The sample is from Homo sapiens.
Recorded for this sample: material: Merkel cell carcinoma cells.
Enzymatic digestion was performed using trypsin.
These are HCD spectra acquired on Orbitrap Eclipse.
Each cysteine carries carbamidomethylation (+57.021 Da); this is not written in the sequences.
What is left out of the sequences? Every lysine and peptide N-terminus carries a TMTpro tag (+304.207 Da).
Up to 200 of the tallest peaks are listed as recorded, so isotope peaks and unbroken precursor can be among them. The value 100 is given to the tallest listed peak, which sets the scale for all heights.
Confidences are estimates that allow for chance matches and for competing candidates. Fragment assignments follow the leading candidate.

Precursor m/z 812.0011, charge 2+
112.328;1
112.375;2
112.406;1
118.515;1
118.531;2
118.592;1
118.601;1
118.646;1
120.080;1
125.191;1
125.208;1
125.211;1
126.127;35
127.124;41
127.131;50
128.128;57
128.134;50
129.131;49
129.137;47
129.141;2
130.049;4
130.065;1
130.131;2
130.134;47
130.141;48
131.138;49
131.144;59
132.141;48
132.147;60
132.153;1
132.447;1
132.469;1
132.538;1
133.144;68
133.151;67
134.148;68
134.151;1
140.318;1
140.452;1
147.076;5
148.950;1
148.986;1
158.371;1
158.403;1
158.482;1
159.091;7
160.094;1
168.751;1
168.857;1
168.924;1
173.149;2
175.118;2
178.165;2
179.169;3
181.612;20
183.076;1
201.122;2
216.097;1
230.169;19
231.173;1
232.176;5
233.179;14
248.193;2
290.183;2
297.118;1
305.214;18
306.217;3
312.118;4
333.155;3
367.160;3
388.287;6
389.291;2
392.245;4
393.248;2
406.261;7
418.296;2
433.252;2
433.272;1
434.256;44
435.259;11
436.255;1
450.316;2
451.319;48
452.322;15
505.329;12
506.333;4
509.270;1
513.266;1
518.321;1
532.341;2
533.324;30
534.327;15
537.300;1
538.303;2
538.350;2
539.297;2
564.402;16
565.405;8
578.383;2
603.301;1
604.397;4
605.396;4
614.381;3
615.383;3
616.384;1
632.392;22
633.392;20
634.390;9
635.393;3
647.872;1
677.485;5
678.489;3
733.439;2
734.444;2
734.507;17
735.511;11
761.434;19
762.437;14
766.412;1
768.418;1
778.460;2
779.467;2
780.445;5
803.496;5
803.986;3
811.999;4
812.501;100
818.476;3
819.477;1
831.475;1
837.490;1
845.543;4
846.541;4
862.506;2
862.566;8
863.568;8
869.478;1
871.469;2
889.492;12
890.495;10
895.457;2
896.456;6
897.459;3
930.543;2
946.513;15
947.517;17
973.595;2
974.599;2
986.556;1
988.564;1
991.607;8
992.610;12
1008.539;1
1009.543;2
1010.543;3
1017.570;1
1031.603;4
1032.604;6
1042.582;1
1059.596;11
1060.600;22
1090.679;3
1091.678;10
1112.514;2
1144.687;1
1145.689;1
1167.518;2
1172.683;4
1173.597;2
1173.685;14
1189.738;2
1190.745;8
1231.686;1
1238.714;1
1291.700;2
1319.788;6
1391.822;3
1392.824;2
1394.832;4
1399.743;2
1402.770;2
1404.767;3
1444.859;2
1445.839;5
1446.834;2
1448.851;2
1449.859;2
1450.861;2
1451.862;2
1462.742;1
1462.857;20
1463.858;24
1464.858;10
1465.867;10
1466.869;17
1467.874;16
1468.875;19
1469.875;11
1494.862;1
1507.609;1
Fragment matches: tag reporter 126.127, tag reporter 127.124, tag reporter 127.131, tag reporter 128.128, tag reporter 128.134, tag reporter 129.131, tag reporter 129.137, tag reporter 129.141, tag reporter 130.131, tag reporter 130.134, tag reporter 130.141, tag reporter 131.138, tag reporter 131.144, tag reporter 132.141, tag reporter 132.147, tag reporter 132.153, tag reporter 133.144, tag reporter 133.151, tag reporter 134.148, tag reporter 134.151, cleaved tag 305.214, cleaved tag iso1 306.217, a1 406.261, b1 434.256, b1 iso1 435.259, y1 451.319, y1 iso1 452.322, a2 505.329, a2 iso1 506.333, b2 533.324, b2 iso1 534.327, y2 564.402, y2 iso1 565.405, a3 604.397, b3-H2O 614.381, b3 632.392, y3 677.485, y3 iso1 678.489, a4 733.439, y4 734.507, y4 iso1 735.511, b4 761.434, b4 iso1 762.437, precursor++ 811.999, y5-NH3 845.543, y5-NH3 iso1 846.541, y5 862.566, y5 iso1 863.568, b5 889.492, b5 iso1 890.495, b6 946.513, b6 iso1 947.517, y6-H2O 973.595, y6 991.607, a7 1031.603, b7 1059.596, y7 1090.679, a8 1144.687, a8 iso1 1145.689, b8 1172.683, y8 1189.738
Putative peptide: EVVEQGLLK - 0.99
Elemental formula: C61[13C]14H129N13[15N]4O21
Monoisotopic mass: 1621.9900 Da
Precursor error: -1.5 ppm
Matched intensity: 67%
Species: Homo sapiens
Observed mass: 1621.988 Da
Order not shown by the fragments: none